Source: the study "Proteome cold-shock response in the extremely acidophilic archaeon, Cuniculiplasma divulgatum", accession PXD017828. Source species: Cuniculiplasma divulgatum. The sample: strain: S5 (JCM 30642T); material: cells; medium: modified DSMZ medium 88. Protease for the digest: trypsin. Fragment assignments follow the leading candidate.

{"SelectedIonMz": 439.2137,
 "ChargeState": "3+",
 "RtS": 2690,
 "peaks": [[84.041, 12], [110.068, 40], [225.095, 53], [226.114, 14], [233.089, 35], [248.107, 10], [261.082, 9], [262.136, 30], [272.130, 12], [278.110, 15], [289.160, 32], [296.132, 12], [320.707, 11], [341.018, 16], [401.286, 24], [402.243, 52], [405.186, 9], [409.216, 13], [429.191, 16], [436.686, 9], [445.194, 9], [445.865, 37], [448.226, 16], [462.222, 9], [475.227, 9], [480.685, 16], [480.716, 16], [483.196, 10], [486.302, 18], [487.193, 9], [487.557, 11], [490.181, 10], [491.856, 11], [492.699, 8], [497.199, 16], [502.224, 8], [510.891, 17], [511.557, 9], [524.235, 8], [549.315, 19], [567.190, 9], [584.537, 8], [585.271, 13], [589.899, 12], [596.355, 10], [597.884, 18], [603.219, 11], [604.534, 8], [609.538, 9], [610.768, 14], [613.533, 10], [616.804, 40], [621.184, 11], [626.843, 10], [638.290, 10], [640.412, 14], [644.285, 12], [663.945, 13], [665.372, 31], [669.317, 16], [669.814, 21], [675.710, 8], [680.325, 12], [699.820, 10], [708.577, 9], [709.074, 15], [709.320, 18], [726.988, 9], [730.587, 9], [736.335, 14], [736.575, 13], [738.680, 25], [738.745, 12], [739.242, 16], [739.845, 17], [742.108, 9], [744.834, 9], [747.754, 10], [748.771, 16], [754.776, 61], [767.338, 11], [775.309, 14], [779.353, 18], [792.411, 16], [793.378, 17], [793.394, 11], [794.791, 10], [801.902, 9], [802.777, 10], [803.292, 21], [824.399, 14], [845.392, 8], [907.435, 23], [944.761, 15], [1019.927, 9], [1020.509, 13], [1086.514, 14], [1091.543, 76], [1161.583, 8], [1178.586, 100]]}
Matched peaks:
225.095,b2+
289.160,y2+
296.132,b3+
402.243,y3+
409.216,b4+
549.315,y4+
638.290,b6+
767.338,b7+
792.411,y6+
907.435,y7+
1020.509,y8+
1091.543,y9+
1178.586,y10+
Hits:
1. HSAIDNEFINR - 0.90
Modifications: none | Chemical formula: C56H86N18O19 | Monoisotopic mass: 1314.6317 Da | Error: -9.4 ppm | Explained intensity: 25% | From protein: Transcriptional activator TenA (CPM_0792, A0A1N5U5B4) | Taxon: Cuniculiplasma divulgatum